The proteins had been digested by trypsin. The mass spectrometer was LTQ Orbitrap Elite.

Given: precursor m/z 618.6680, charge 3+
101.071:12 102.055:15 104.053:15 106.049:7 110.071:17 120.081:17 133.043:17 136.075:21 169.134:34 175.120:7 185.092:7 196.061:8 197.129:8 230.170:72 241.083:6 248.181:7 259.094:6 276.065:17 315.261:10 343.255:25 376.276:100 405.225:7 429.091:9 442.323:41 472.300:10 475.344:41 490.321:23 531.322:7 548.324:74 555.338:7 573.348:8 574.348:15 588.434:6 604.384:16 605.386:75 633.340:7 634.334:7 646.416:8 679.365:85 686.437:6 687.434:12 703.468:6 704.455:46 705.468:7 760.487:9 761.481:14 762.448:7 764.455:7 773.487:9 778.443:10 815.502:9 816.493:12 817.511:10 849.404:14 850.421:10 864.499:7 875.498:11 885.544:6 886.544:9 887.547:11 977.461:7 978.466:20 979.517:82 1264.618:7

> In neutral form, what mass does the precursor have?
1852.982 Da, obtained as 3 × (m/z − 1.00728).

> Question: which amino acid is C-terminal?
Lysine, i.e. K.

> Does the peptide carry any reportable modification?
Yes. Modification(s): a TMT 6/10/11-plex tag on the N-terminus, carbamidomethylation on C5 and a TMT 6/10/11-plex tag on K12.

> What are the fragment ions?
376.276 y1, 679.365 y4, 979.517 b6, 605.386 b3, 548.324 y3, 230.170 whole tag, 704.455 b4, 442.323 b2, 169.134 int PV-CO, 343.255 b1, 136.075 Y immonium, 276.065 int C[+57.0215]D, 133.043 C(cam) immonium, 104.053 M immonium, 315.261 a1, 197.129 int PV

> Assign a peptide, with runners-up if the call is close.
  [+229.1629]-LVYVC[+57.0215]DPVMGDK[+229.1629] 0.99